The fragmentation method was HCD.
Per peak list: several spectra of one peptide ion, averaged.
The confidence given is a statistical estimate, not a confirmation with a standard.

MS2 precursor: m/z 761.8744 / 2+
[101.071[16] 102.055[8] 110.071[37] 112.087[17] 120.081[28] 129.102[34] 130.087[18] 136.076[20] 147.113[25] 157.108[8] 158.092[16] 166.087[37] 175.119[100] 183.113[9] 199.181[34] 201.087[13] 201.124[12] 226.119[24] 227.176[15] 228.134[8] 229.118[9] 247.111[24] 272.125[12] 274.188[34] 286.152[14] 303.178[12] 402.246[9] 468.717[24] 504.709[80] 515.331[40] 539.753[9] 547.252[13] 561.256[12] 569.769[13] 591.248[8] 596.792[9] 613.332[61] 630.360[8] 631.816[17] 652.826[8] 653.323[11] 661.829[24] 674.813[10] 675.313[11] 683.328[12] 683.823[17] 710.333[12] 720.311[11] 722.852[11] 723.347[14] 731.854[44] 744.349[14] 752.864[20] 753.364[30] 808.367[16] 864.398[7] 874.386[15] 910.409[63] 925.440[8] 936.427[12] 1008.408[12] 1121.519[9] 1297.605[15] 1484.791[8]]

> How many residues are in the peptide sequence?
It has 13 residues.

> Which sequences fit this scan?
AEAIHYIGDLVQR with a potassium ion in place of a proton (+37.956 Da); the site is not settled - almost certain

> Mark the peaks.
101.071: immonium Q, 102.055: immonium E, 110.071: immonium H, 112.087: immonium R-NH3, 136.076: immonium Y, 157.108: y1-H2O, 158.092: y1-NH3, 175.119: y1, 201.087: b2, 272.125: b3, 286.152: y2-NH3, 303.178: y2, 402.246: y3, 504.709: b9²⁺, 515.331: y4, 561.256: b10²⁺, 569.769: y9²⁺, 652.826: y11-H2O²⁺, 653.323: y11-NH3²⁺, 661.829: y11²⁺, 674.813: b12²⁺, 675.313: b12²⁺ 13C, 752.864: parent-H2O²⁺, 753.364: parent-NH3²⁺